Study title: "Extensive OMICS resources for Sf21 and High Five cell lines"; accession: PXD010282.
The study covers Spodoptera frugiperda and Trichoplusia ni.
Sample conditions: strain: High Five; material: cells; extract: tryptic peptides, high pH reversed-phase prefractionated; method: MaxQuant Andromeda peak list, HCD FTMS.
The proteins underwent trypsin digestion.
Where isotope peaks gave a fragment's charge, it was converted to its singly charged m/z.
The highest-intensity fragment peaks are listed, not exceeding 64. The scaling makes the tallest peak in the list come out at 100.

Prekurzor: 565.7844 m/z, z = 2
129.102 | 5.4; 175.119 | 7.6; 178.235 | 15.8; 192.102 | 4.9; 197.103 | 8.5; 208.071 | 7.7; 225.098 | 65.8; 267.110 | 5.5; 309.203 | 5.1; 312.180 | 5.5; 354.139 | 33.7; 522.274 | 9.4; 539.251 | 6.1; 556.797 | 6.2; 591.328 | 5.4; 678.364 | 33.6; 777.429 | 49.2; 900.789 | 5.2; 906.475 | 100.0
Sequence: SHEVSMTALR [0.99]
Chemical formula: C46H79N15O16S
Error: -0.7 ppm
Intensity explained: 84%
Backbone bonds with an ion: 6 of 9
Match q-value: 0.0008
Residues whose order the peaks leave open: M6-L9
Assignments: {"175.119": "y1", "197.103": "a2", "225.098": "b2", "267.110": "internal HE", "354.139": "b3", "522.274": "y9 2+", "591.328": "y5", "678.364": "y6", "777.429": "y7", "906.475": "y8"}